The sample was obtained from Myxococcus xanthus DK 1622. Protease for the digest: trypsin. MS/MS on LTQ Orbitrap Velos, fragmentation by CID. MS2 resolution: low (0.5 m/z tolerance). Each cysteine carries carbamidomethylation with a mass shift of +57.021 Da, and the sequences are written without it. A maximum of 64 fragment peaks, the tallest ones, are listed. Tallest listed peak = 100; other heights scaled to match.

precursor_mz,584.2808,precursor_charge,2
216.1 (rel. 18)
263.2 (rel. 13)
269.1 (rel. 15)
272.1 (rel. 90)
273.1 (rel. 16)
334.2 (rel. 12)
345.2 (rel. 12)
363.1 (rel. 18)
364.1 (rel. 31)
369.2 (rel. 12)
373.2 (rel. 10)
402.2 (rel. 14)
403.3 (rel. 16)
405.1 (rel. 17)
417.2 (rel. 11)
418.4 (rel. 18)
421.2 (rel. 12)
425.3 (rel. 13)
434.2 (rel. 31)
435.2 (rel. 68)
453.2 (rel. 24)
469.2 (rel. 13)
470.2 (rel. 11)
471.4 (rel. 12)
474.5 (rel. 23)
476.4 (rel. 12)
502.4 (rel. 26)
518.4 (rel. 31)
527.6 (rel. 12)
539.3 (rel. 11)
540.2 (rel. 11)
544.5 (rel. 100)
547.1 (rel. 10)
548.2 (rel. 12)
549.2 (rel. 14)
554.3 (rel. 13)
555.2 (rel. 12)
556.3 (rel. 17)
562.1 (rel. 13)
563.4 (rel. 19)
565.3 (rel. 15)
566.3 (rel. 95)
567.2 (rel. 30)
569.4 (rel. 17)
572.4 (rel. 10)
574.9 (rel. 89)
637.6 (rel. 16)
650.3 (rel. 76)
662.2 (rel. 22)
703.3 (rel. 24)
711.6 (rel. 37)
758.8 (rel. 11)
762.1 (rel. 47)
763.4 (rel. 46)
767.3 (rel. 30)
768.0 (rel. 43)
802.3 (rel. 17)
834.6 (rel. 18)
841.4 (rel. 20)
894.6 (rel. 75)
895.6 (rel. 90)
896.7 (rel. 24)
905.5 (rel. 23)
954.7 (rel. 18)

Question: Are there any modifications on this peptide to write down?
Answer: No, there is none to report.

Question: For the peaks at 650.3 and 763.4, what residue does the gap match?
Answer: The step is 113.1; leucine or isoleucine (L/I) has residue mass 113.1 and matches it.

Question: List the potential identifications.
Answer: FDAALSEMQR (confident, 99%)

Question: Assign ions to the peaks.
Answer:
mz,ion
263.2,b(2)
334.2,b(3)
405.1,b(4)
417.2,y(3)-NH3
434.2,y(3)
453.2,y(8) 2+
518.4,b(5)
650.3,y(5)
763.4,y(6)
905.5,y(8)

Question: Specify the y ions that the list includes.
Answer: y3, y5, y6 and y8.

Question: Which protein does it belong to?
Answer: Beta-lactamase (MXAN_6450, Q1CYE9), residues 59 to 68.

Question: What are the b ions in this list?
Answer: b2, b3, b4 and b5.